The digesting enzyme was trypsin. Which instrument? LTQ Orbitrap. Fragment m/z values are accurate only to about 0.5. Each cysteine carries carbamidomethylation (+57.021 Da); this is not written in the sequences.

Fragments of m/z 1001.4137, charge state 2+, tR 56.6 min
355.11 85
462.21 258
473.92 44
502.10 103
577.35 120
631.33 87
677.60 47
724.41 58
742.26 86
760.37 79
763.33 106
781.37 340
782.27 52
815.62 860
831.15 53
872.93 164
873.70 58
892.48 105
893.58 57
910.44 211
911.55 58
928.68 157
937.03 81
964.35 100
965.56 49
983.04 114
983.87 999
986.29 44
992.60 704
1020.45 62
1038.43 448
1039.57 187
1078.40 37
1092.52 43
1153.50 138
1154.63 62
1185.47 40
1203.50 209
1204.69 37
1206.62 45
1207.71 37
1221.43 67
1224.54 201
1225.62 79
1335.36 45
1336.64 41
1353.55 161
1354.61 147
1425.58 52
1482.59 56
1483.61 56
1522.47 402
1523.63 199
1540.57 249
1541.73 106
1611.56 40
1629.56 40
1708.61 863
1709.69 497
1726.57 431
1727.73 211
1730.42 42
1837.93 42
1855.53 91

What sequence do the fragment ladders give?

At charge 2+, a precursor m/z of 1001.4137 gives a neutral mass of 2000.813 Da.

Reading the y ions from the C-terminus, with water plus a proton (19.018) as the start:
y? 462.21: +443.19 = an unread stretch
y? 724.41: +262.20 = possibly D + F, or D + M(+15.99), or M + M, or V + Y
y? 781.37: +56.96 = G
y? 910.44: +129.07 = E
y? 1038.43: +127.99 = K/Q
y? 1153.50: +115.07 = D
y? 1224.54: +71.04 = A
y? 1353.55: +129.01 = E
y? 1482.59: +129.04 = E
y? 1629.56: +146.97 = F
From the final y ion to the full peptide (MH+): 372.26 = a mass that would fit W + W

b ladder (N-terminus first), start = proton (1.007):
b? 964.35: +963.34 = an unread stretch
b? 1092.52: +128.17 = K/Q
b? 1221.43: +128.91 = E
b? 1425.58: +204.15 = possibly F + G, or G + M(+15.99)
b? 1540.57: +114.99 = D
b? 1611.56: +70.99 = A
b? 1726.57: +115.01 = D
Last b ion to whole peptide (MH+, less water): 257.24 = possibly A + W, or C(+57.02) + P, or E + K/Q, or R + T

Between the cleavages of b 1425.58 and y 724.41, by the precursor mass: 147.16 = F

These steps get as far as (372.26 Da)FEEAD(K/Q)EGFDAD(257.24 Da), leaving the gaps open.

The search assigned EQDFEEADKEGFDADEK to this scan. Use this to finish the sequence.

The gap of 372.26 is EQD, calculated 372.128.
The gap of 257.24 is EK, calculated 257.138.
Whole peptide: calculated 2000.812 Da, measured 2000.813.

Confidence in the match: very high
Peak assignments: 462.21 = y4+; 724.41 = y6+; 781.37 = y7+; 910.44 = y8+; 1038.43 = y9+; 1153.50 = y10+; 1224.54 = y11+; 1353.55 = y12+; 1482.59 = y13+; 742.26 = y13++; 1629.56 = y14+; 815.62 = y14++; 872.93 = y15++; 937.03 = y16++; 964.35 = b8+; 1092.52 = b9+; 1221.43 = b10+; 1425.58 = b12+; 1540.57 = b13+; 1611.56 = b14+; 1726.57 = b15+; 763.33 = y7-H2O+; 1020.45 = y9-H2O+; 1206.62 = y11-H2O+; 1336.64 = y12-NH3+; 355.11 = b3-H2O+; 502.10 = b4-H2O+; 760.37 = b6-H2O+; 1203.50 = b10-H2O+; 1708.61 = b15-H2O+; 577.35 = y5+ or y10++; 992.60 = parent-H2O++; 782.27 = y7+ 13C; 911.55 = y8+ 13C; 1039.57 = y9+ 13C; 1154.63 = y10+ 13C; 1204.69 = b10-H2O+ 13C; 1207.71 = y11-H2O+ 13C; 1225.62 = y11+ 13C; 1354.61 = y12+ 13C; 1483.61 = y13+ 13C; 1541.73 = b13+ 13C; 1709.69 = b15-H2O+ 13C